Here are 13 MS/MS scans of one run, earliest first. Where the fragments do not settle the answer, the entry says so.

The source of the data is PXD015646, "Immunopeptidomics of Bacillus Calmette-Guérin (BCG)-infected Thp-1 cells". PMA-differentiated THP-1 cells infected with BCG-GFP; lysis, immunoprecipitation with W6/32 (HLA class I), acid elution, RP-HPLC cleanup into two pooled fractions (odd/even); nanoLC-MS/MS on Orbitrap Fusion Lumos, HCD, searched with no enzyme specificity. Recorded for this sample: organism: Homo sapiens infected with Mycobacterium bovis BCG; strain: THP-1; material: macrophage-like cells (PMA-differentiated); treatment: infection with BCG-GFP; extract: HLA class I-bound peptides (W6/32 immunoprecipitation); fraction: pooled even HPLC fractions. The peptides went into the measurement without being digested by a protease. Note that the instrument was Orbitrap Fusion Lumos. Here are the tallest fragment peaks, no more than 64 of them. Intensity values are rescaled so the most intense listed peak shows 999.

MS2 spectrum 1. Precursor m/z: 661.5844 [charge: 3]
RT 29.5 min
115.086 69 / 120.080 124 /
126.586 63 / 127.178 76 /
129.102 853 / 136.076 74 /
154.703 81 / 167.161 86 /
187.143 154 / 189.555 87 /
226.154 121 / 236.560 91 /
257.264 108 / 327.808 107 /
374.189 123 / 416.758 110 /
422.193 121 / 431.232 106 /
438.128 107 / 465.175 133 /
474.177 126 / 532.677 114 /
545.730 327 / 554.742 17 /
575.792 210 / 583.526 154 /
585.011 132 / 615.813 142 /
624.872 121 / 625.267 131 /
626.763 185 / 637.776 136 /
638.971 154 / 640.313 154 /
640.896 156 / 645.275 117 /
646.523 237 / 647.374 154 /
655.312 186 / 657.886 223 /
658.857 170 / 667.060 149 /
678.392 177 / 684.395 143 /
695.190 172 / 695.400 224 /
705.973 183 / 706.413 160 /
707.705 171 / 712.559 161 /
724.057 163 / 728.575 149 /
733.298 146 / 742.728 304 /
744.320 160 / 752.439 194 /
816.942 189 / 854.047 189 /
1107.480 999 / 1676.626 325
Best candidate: no reliable match

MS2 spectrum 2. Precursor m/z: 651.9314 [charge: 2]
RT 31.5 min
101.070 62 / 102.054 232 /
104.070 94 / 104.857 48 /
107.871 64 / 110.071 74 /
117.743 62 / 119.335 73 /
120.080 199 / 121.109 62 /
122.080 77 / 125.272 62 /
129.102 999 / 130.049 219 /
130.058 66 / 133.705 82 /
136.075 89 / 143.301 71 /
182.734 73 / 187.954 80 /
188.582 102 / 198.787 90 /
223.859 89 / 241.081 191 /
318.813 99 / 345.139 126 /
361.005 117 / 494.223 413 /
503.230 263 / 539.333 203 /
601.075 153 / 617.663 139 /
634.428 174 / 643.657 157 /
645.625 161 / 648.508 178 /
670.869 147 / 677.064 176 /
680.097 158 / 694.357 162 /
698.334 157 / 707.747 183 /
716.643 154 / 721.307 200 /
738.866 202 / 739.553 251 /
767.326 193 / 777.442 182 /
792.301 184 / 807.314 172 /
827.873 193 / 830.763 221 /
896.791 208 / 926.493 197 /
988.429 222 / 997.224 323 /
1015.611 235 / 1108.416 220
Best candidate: none found

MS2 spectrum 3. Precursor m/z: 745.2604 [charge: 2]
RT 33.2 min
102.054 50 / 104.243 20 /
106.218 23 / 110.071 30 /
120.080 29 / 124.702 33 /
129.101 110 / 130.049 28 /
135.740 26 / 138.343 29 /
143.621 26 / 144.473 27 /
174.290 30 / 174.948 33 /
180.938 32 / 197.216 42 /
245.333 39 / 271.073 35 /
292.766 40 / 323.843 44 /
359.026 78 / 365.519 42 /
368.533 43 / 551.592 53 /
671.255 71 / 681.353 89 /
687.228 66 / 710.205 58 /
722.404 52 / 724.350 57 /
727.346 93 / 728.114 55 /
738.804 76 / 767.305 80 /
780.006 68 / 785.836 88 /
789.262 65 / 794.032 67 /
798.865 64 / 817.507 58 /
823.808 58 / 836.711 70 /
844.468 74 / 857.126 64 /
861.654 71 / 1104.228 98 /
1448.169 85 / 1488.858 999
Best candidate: unassigned

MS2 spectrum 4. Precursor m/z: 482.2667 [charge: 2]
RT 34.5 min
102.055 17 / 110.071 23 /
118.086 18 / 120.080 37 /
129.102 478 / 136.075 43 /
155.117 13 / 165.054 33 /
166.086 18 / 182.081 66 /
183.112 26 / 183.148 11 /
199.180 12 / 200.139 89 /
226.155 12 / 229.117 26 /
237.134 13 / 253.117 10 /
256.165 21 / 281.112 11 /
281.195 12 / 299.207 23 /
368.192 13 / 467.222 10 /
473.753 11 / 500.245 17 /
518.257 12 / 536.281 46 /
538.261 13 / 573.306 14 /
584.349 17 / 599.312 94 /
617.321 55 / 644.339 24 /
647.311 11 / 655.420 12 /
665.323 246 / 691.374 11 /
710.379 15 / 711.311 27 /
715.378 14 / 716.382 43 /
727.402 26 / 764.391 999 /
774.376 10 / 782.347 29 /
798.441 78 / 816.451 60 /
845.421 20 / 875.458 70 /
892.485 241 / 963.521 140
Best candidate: AKVERVDF
Conf.: 95%
Alternative assignments: none found
Fragment assignments: 166.086 -> y1; 281.112 -> y2; 536.281 -> y4; 665.323 -> y5; 764.391 -> y6; 892.485 -> y7; 200.139 -> b2; 299.207 -> b3; 584.349 -> b5; 798.441 -> b7; 647.311 -> y5-18; 875.458 -> y7-17; 183.112 -> b2-17; 281.195 -> b3-18; 473.753 -> parent-17^2; 963.521 -> parent; 229.117 -> internal VE; 500.245 -> internal ERVD; 102.055 -> imm(E); 120.080 -> imm(F)

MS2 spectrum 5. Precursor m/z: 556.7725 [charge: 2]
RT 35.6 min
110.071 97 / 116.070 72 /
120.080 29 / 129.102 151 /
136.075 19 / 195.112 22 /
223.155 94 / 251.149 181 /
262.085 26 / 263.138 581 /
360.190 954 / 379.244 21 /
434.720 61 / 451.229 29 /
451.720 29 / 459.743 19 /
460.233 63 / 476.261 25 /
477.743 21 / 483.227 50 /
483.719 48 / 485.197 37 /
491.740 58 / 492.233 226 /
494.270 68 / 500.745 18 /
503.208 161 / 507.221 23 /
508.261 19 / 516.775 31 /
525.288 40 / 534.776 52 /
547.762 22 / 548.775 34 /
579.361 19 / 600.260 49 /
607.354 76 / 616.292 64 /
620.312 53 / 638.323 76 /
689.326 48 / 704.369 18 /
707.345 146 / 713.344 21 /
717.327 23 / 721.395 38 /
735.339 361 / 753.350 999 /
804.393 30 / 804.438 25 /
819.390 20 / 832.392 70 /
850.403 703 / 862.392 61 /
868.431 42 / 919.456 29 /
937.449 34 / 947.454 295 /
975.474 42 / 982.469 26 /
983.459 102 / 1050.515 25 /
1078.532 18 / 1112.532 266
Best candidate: no confident match

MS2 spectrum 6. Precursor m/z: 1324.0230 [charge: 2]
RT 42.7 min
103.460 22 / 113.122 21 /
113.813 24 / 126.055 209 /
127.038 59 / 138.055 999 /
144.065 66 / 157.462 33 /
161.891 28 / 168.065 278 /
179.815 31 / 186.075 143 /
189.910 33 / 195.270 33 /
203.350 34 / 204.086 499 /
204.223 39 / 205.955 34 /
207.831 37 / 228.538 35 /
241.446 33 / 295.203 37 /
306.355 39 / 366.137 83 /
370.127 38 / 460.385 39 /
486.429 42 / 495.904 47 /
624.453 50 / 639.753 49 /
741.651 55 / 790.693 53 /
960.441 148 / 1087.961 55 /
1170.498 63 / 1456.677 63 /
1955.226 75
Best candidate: none found

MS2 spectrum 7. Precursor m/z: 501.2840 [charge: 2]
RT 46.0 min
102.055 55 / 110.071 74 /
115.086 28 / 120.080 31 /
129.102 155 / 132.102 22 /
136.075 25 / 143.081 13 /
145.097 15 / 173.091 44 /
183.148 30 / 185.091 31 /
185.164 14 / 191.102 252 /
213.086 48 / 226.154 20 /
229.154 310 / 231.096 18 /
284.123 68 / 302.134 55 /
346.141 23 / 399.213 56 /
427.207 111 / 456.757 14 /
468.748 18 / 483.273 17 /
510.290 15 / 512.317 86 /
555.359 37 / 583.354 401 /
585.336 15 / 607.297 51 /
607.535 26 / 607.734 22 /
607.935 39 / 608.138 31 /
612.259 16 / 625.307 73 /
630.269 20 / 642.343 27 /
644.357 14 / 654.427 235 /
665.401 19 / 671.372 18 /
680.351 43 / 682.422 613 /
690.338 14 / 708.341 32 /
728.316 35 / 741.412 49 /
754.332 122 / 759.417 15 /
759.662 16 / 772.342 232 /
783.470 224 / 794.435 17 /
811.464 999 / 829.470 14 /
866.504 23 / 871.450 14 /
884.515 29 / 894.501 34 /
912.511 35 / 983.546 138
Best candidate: RLIEAVETA
Conf.: 95%
Alternative assignments: none found
Fragment assignments: 191.102 -> y2; 512.317 -> b4; 583.354 -> b5; 682.422 -> b6; 811.464 -> b7; 912.511 -> b8; 456.757 -> b8^2; 173.091 -> y2-18; 302.134 -> y3-18; 665.401 -> b6-17; 794.435 -> b7-17; 894.501 -> b8-18; 555.359 -> a5; 654.427 -> a6; 783.470 -> a7; 884.515 -> a8; 213.086 -> internal ET-18; 231.096 -> internal ET; 102.055 -> imm(E)

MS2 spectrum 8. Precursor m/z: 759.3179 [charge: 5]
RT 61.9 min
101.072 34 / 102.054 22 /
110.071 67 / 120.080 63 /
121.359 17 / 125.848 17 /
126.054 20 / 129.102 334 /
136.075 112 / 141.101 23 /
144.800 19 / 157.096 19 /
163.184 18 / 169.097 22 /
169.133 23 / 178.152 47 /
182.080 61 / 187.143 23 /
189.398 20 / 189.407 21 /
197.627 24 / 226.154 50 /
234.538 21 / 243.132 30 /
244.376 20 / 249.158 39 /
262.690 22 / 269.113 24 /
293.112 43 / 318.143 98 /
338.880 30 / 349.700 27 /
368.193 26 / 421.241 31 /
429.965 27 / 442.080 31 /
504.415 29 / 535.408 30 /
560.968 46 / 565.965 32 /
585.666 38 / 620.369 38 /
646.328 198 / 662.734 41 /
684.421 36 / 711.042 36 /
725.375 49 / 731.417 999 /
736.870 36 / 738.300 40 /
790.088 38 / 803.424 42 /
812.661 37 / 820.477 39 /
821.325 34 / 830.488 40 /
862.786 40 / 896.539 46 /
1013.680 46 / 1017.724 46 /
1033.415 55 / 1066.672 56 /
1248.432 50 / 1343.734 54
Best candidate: none found

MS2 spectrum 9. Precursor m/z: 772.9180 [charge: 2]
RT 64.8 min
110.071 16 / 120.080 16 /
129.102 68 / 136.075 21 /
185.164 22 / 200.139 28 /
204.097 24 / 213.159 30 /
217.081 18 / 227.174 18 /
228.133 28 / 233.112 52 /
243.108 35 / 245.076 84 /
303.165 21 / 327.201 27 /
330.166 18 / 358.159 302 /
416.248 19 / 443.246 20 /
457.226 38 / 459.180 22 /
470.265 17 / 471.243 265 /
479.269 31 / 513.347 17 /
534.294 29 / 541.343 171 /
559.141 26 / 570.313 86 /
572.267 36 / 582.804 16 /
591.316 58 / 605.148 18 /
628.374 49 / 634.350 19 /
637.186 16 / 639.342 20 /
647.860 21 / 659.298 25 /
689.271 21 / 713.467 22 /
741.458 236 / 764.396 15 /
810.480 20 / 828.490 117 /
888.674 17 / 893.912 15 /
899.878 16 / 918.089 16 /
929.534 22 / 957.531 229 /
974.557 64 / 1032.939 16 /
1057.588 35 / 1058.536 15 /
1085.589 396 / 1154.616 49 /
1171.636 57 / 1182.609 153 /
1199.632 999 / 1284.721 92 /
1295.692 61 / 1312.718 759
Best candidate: TGRLISLSEQNLVD
Conf.: 99%
Alternative assignments: none found
Fragment assignments: 233.112 -> y2; 541.343 -> b5; 628.374 -> b6; 741.458 -> b7; 828.490 -> b8; 957.531 -> b9; 479.269 -> b9^2; 1085.589 -> b10; 1199.632 -> b11; 1312.718 -> b12; 810.480 -> b8-18; 470.265 -> b9-18^2; 534.294 -> b10-18^2; 1182.609 -> b11-17; 591.316 -> b11-18^2; 1295.692 -> b12-17; 647.860 -> b12-18^2; 513.347 -> a5; 713.467 -> a7; 929.534 -> a9; 1057.588 -> a10; 1171.636 -> a11; 1284.721 -> a12; 764.396 -> parent-17^2; 185.164 -> internal LV-28; 200.139 -> internal NL-28; 213.159 -> internal LV; 217.081 -> internal SE; 227.174 -> internal LI; 228.133 -> internal NL; 243.108 -> internal QN; 327.201 -> internal NLV; 330.166 -> internal LSE; 459.180 -> internal SEQN

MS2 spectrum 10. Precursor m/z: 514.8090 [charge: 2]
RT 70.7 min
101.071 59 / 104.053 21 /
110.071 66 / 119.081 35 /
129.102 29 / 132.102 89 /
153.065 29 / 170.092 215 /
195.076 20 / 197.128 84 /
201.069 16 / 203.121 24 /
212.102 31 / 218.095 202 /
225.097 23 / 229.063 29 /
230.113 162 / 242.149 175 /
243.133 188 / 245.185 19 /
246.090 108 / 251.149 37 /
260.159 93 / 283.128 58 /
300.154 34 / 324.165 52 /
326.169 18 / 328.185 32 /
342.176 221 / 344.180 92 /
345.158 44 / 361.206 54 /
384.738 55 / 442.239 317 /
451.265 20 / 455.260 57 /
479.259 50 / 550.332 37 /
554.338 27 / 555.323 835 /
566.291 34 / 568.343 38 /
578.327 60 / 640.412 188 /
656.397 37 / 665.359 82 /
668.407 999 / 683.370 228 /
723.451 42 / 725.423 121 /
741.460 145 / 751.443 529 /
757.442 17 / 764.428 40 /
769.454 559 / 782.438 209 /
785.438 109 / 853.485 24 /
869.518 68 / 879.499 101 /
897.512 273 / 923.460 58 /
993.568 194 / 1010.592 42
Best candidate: RVADILTQL
Conf.: 95%
Alternative assignments: none found
Fragment assignments: 132.102 -> y1; 260.159 -> y2; 361.206 -> y3; 442.239 -> b4; 555.323 -> b5; 668.407 -> b6; 769.454 -> b7; 897.512 -> b8; 242.149 -> y2-18; 243.133 -> y2-17; 344.180 -> y3-17; 751.443 -> b7-18; 879.499 -> b8-18; 640.412 -> a6; 741.460 -> a7; 869.518 -> a8; 212.102 -> internal TQ-18; 230.113 -> internal TQ; 300.154 -> internal ADI; 101.071 -> imm(Q)

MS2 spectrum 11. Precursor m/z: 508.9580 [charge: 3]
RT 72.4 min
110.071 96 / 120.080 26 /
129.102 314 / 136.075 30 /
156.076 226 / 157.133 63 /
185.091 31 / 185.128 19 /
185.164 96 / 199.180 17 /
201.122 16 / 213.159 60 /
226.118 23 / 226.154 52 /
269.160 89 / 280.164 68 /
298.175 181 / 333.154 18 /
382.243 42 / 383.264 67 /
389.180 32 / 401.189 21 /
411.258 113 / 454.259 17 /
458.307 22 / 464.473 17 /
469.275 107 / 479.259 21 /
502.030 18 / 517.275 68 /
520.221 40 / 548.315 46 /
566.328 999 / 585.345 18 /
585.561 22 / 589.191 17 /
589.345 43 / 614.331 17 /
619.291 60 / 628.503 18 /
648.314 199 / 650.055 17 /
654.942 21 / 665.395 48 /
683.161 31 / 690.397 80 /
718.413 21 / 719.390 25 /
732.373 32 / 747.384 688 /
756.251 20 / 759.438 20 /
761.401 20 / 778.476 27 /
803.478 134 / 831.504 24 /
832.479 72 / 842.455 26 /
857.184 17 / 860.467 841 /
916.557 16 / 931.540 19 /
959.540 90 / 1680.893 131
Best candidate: M[Oxidation]MRRRLKKKDF
Conf.: 15%
Alternative assignments: MM[Oxidation]RRRLKKKDF (10%); none of these (75%)
Same sequence; the site is what is uncertain.
Fragment assignments under the best match: 665.395 -> y5; 778.476 -> y6; 747.384 -> b5; 860.467 -> b6; 842.455 -> b6-18; 719.390 -> a5; 120.080 -> imm(F)

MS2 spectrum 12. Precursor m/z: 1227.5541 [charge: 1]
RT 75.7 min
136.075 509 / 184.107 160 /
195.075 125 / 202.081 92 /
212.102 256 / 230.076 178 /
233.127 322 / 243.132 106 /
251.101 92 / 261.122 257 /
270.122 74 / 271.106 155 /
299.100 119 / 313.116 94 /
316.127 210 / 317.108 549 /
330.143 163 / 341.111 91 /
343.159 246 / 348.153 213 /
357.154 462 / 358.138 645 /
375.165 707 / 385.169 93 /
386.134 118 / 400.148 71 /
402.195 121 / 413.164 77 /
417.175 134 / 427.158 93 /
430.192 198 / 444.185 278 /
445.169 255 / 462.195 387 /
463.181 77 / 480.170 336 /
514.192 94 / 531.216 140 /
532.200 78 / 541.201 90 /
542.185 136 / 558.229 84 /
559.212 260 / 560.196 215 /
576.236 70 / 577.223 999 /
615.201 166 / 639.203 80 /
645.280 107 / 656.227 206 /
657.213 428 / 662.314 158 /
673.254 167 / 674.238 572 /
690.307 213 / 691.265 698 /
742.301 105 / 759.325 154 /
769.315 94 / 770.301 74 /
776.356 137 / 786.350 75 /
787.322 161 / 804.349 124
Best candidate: NPYSNDILEY
Conf.: 95%
Alternative assignments: none found
Fragment assignments: 212.102 -> b2; 375.165 -> b3; 462.195 -> b4; 576.236 -> b5; 691.265 -> b6; 804.349 -> b7; 558.229 -> b5-18; 559.212 -> b5-17; 673.254 -> b6-18; 674.238 -> b6-17; 787.322 -> b7-17; 184.107 -> a2; 776.356 -> a7; 317.108 -> internal SND; 330.143 -> internal PYS-18; 343.159 -> internal NDI; 348.153 -> internal PYS; 430.192 -> internal SNDI; 480.170 -> internal YSND; 577.223 -> internal PYSND; 690.307 -> internal PYSNDI; 136.075 -> imm(Y)

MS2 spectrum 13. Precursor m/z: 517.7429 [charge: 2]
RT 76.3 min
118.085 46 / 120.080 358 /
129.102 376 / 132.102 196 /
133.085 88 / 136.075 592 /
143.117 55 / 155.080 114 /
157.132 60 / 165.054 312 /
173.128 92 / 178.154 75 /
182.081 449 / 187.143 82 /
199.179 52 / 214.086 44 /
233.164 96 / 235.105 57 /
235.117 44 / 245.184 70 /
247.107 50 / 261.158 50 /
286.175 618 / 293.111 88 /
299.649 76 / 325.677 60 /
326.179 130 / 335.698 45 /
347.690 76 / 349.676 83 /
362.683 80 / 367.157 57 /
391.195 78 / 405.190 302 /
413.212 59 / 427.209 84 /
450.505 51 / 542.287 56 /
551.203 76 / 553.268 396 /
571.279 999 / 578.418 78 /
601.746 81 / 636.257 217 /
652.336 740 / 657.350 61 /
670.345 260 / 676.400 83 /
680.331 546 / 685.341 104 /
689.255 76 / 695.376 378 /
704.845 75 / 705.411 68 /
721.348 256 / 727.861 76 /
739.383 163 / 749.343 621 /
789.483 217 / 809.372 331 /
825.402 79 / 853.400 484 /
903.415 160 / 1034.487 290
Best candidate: no confident match